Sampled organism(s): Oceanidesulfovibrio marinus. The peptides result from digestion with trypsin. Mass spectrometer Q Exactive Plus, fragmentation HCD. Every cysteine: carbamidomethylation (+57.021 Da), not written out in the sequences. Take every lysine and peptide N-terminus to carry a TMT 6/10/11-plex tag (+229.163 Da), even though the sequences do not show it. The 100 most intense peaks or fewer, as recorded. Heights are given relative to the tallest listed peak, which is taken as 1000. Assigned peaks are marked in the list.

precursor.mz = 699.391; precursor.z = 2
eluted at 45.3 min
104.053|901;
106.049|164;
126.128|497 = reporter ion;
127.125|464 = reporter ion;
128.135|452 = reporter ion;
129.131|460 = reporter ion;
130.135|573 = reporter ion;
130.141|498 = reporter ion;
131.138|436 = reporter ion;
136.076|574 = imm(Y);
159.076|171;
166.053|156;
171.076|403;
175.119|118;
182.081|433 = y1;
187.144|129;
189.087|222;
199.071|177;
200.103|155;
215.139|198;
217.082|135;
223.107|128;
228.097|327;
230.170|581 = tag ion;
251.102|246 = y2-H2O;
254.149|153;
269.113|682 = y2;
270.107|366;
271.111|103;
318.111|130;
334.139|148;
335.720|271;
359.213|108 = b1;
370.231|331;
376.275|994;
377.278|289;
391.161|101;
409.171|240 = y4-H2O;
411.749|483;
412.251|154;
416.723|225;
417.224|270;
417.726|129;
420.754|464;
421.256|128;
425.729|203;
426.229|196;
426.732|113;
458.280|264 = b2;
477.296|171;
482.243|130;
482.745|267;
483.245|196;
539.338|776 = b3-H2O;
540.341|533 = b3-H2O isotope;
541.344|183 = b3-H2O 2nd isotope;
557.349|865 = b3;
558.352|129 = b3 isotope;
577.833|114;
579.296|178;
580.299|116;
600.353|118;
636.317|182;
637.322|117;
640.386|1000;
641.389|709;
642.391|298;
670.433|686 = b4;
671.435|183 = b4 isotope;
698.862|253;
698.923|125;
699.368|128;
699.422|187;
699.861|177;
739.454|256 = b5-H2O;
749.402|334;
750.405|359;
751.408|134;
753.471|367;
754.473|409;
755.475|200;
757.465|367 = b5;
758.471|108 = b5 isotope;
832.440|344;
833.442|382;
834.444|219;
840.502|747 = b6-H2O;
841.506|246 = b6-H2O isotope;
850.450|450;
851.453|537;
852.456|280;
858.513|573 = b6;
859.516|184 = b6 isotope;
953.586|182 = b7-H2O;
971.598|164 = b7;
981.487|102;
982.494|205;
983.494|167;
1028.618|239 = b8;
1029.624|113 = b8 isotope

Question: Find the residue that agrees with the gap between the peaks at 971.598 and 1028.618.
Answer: The gap amounts to 57.020; the matching residue is glycine (G) at residue mass 57.021.

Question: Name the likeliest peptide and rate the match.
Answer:
1) EVVISTLGTSY: 0.99

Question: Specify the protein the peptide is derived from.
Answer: Ferrous iron transport protein B (feoB, A0ABX6NGD5), residues 639 to 649.